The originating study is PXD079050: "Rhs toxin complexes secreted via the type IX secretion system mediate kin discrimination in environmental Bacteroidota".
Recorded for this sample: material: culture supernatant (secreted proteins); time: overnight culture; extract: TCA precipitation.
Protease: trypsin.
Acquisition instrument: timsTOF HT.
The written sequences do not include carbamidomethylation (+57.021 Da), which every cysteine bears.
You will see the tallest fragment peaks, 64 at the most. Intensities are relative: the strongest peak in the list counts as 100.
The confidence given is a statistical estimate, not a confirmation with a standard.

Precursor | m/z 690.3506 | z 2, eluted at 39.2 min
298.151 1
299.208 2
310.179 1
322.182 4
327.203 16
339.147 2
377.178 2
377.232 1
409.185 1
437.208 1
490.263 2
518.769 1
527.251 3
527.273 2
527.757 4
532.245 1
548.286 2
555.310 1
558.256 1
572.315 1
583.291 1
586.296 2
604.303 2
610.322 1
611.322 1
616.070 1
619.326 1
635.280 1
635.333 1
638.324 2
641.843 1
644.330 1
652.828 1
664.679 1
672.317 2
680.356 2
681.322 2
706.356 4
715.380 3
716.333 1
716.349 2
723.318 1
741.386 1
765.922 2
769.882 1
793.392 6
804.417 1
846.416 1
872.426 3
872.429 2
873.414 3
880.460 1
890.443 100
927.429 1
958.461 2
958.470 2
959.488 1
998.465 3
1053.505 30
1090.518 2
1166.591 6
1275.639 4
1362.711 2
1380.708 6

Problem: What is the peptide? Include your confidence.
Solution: NVLYPSSAELMR - high

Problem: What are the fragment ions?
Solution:
m/z 299.208: a3
m/z 310.179: b3-NH3
m/z 327.203: b3
m/z 437.208: y8-NH3(2+)
m/z 490.263: b4
m/z 527.251: y9(2+)
m/z 527.757: y9(2+) iso1
m/z 548.286: y4
m/z 619.326: y5
m/z 706.356: y6
m/z 793.392: y7
m/z 872.429: y8-H2O
m/z 873.414: y8-NH3
m/z 890.443: y8
m/z 1053.505: y9
m/z 1166.591: y10

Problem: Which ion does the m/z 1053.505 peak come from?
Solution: m/z 1053.505: y9, the last 9 residues (YPSSAELMR), charge 1+.

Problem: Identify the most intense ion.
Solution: mz=890.443; ion=y8; description=the last 8 residues (PSSAELMR), charge 1+

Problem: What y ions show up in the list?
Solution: y4, y5, y6, y7, y8, y9 and y10.